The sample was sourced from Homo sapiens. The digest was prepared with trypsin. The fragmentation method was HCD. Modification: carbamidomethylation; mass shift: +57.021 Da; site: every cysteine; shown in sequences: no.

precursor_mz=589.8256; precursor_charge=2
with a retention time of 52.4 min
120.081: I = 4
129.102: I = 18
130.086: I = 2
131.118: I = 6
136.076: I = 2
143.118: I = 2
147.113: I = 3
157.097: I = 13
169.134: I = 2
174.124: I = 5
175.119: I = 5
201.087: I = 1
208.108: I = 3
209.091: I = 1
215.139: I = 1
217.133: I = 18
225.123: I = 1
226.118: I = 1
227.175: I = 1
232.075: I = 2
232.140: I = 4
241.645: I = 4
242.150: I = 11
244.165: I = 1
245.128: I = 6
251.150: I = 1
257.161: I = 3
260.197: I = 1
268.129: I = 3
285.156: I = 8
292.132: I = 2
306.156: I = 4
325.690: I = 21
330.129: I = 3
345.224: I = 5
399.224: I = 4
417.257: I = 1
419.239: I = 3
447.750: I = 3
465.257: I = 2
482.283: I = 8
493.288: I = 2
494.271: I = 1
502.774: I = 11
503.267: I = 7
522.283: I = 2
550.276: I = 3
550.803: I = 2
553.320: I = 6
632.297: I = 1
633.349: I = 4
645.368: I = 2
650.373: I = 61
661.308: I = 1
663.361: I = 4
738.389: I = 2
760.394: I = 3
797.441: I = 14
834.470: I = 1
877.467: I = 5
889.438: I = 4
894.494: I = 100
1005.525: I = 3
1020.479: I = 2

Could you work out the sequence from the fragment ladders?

For precursor m/z 589.8256 and charge 2+: neutral mass 1177.637 Da.

y ions, from the C-terminus, starting at water plus a proton (19.018):
y1 175.119: +156.101 = R
y2 232.140: +57.021 = G
y3 345.224: +113.084 = L/I
y4 482.283: +137.059 = H
y5 553.320: +71.037 = A
y6 650.373: +97.053 = P
y7 797.441: +147.068 = F
y8 894.494: +97.053 = P
From the final y ion to the full peptide (MH+): 284.15 = a gap, perhaps Q + R

b ladder from the N-terminus, baseline proton = 1.007:
b? 157.097: +156.090 = a gap, perhaps R, or G + V
b? 285.156: +128.059 = Q

Putting the steps together: (156.090 Da)QPFPAHLGR. This is not a full sequence. L is written for L/I.

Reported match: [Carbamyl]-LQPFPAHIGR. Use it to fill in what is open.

[Carbamyl]-L weighs 156.090, for the gap of 156.090.
Calculated mass 1177.636 Da; observed 1177.637 Da.

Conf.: 99%
Assignments:
175.119: y1 +R
232.140: y2 +G
345.224: y3 +I
482.283: y4 +H
553.320: y5 +A
650.373: y6 +P
325.690: y6++
797.441: y7 +F
399.224: y7++
894.494: y8 +P
447.750: y8++
157.097: b1 +[Carbamyl]-L
285.156: b2 +Q
502.774: b9++
465.257: y4-NH3
633.349: y6-NH3
877.467: y8-NH3
1005.525: y9-NH3
503.267: y9-NH3++
268.129: b2-NH3
129.102: a1
257.161: a2
217.133: int. PF-CO
226.118: int. QP
245.128: int. PF
251.150: int. HI
306.156: int. PAH
419.239: int. PAHI
550.276: int. PFPAH
663.361: int. PFPAHI
120.081: imm F